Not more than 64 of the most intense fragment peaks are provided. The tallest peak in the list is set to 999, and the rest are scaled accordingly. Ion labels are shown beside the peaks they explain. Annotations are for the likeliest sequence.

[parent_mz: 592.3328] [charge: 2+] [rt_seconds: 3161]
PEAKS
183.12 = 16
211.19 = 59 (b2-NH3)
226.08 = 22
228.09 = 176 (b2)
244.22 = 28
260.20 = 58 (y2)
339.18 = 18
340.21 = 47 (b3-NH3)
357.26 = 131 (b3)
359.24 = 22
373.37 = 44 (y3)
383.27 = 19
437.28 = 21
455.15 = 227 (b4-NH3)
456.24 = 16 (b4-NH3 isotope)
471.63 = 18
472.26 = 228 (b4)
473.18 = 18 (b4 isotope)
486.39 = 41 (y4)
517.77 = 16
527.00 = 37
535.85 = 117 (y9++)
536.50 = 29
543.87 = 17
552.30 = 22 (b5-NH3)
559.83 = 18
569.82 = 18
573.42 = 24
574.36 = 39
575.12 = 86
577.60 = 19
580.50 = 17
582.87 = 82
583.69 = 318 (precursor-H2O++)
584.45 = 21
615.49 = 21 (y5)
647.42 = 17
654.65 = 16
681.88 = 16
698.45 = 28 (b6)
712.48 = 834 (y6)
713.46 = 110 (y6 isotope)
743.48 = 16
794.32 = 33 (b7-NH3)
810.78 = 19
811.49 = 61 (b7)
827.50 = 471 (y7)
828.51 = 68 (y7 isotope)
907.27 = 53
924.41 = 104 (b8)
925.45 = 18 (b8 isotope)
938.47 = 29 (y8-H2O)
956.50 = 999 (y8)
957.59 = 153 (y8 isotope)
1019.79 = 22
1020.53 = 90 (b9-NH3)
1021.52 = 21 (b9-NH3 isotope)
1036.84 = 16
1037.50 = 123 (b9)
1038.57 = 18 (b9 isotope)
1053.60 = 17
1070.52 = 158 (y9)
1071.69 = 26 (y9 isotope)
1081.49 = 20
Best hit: INEDPELLLK
Estimated probability: 0.99
Mods: none | Formula: C53H90N12O18 | Error: +1.2 ppm | Precursor neutral mass: 1182.651 Da | Order taken from the database: none

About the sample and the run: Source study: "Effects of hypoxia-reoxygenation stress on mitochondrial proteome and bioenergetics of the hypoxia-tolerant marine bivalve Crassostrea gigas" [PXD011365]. Sample source (organism): Magallana gigas. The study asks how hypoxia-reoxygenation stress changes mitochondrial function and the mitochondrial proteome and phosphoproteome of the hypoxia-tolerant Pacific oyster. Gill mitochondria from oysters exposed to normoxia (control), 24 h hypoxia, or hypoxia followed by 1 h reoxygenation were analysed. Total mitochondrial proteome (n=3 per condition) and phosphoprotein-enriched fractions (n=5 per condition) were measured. Experimental condition: material: gill mitochondria. Digestion of the proteins employed trypsin. Precursor fragmentation: CID. MS2 resolution: low (0.5 m/z tolerance).